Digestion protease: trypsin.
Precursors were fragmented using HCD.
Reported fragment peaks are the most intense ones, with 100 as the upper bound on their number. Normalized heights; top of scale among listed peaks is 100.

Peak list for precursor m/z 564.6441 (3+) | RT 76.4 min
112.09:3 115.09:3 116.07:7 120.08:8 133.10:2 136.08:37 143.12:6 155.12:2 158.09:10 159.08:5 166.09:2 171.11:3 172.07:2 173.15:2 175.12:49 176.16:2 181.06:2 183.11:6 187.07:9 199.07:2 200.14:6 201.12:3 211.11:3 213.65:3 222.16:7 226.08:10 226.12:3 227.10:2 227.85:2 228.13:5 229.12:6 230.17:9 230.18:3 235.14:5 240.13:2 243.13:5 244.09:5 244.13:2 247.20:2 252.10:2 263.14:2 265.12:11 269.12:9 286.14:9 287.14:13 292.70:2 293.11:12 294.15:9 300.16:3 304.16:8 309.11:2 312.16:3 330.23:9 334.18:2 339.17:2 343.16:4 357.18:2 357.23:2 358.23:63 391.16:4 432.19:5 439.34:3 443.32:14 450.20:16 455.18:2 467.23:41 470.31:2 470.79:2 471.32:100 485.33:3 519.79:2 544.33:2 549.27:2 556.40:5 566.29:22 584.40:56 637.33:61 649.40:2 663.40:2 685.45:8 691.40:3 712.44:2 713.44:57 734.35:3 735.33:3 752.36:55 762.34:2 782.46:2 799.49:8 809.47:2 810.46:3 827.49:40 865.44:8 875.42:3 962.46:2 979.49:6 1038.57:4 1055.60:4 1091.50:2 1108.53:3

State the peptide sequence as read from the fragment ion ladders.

Precursor: m/z 564.6441; charge: 3+; neutral mass: 1690.910 Da.

y fragments, read from the C-terminus, starting with one water and one proton (19.018):
y1 175.12: +156.10 = R
y2 304.16: +129.04 = E
y3 467.23: +163.07 = Y
y4 566.29: +99.06 = V
y5 637.33: +71.04 = A
y6 752.36: +115.03 = D
y7 865.44: +113.08 = L/I
y8 979.49: +114.05 = N
y9 1108.53: +129.04 = E
Last y -> MH+ (whole peptide): 583.39 = a gap, not read here

b-ion ladder, read starting at the N-terminus, from a single proton (1.007):
b1 358.23: +357.22 = Q with the terminal +229.16
b2 471.32: +113.09 = L/I
b3 584.40: +113.08 = L/I
b4 713.44: +129.04 = E
b5 827.49: +114.05 = N
b7 1055.60: +228.11 = tentatively D + L/I, or E + V, or M + P, order unknown

(tmt)-QILENLDAVYER matches; calculated mass 1690.909 Da. Caveat: nothing in these steps tells L from I.

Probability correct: 99%
Ions assigned: immonium R-NH3 112.09; immonium Y 136.08; AV-CO internal 143.12; y1-NH3 158.09; DA-CO internal 159.08; AV internal 171.11; y1 175.12; DA internal 187.07; NL-CO internal 200.14; LD-CO internal 201.12; EN-H2O internal 226.08; NL internal 228.13; LD internal 229.12; cleaved tag 230.17; VY-CO internal 235.14; LE internal 243.13; EN internal 244.09; VY internal 263.14; YE-CO internal 265.12; DAV internal 286.14; y2-NH3 287.14; YE internal 293.11; LDA internal 300.16; y2 304.16; a1 330.23; AVY internal 334.18; LEN-H2O internal 339.17; NLD internal 343.16; LEN internal 357.18; b1 358.23; a2 443.32; y3-NH3 450.20; y3 467.23; b2 471.32; y4-NH3 549.27; a3 556.40; y4 566.29; b3 584.40; y5 637.33; a4 685.45; b4 713.44; y6-H2O 734.35; y6-NH3 735.33; y6 752.36; a5 799.49; b5-H2O 809.47; b5-NH3 810.46; b5 827.49; y7 865.44; y8-NH3 962.46; y8 979.49; b7-NH3 1038.57; b7 1055.60; y9-NH3 1091.50; y9 1108.53